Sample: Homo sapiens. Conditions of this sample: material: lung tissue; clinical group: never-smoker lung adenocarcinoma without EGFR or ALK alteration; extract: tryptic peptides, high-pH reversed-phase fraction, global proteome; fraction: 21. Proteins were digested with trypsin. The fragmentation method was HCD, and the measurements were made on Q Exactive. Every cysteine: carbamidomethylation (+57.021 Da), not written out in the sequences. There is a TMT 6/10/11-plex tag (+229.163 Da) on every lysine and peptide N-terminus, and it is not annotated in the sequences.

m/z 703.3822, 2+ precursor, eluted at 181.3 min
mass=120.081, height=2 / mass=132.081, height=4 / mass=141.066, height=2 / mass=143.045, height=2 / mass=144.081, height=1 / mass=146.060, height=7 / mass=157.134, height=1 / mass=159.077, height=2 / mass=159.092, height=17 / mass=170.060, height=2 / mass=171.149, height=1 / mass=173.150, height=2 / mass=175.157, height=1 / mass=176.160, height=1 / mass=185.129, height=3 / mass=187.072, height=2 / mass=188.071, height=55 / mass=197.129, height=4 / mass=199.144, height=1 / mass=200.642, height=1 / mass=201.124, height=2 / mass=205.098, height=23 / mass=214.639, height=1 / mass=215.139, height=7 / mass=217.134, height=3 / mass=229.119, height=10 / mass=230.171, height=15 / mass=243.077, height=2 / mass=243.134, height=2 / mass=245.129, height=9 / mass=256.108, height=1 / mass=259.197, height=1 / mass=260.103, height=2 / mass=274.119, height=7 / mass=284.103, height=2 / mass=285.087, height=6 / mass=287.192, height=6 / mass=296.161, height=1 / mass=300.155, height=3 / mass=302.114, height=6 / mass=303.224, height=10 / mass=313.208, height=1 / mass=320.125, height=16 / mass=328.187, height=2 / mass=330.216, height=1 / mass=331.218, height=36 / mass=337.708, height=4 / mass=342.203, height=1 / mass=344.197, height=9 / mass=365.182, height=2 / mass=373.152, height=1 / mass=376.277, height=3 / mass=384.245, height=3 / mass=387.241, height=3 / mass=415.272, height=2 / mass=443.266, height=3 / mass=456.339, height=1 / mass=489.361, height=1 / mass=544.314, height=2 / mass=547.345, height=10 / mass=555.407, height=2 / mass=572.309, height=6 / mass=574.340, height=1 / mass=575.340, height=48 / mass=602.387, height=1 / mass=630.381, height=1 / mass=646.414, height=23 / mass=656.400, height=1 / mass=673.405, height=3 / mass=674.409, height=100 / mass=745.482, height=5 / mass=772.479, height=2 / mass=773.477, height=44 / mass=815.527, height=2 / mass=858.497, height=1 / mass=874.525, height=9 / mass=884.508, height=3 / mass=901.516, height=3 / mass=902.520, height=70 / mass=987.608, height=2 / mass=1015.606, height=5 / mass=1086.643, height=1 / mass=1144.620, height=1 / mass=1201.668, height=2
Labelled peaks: {"y1": 205.10, "y2": 320.13, "b1": 331.22, "b3": 575.34, "b4": 674.41, "b5": 773.48, "b6": 902.52, "b7": 1015.61, "b8": 1086.64, "b9": 1201.67, "y2-H2O": 302.11, "y3-H2O": 373.15, "b4-H2O": 656.40, "b6-H2O": 884.51, "a1": 303.22, "a3": 547.35, "a4": 646.41, "a5": 745.48, "a6": 874.53, "a7": 987.61, "int. IA-CO": 157.13, "int. AD-CO": 159.08, "int. VV-CO": 171.15, "int. IA": 185.13, "int. AD": 187.07, "int. VV": 199.14, "int. VE-CO": 201.12, "int. EI-CO": 215.14, "int. PF-CO": 217.13, "int. VE": 229.12, "int. EI": 243.13, "int. PF": 245.13, "int. IAD": 300.16, "int. VVE": 328.19, "int. VEI": 342.20, "int. PFV": 344.20, "int. PFVV": 443.27, "int. PFVVE": 572.31, "Imm-F": 120.08, "Imm-W": 159.09, "intact tag": 230.17}
Best match: TPFVVEIADW [secure, 99%]
Modifications: only the fixed ones
Formula: C65[13C]4H101N12[15N]O18
Mass error: +0.5 ppm
Cleavages seen: 8 of 9
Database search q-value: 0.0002
Protein match: Peptidyl-prolyl cis-trans isomerase C (PPIC, P45877)
Residues whose order the peaks leave open: P2-F3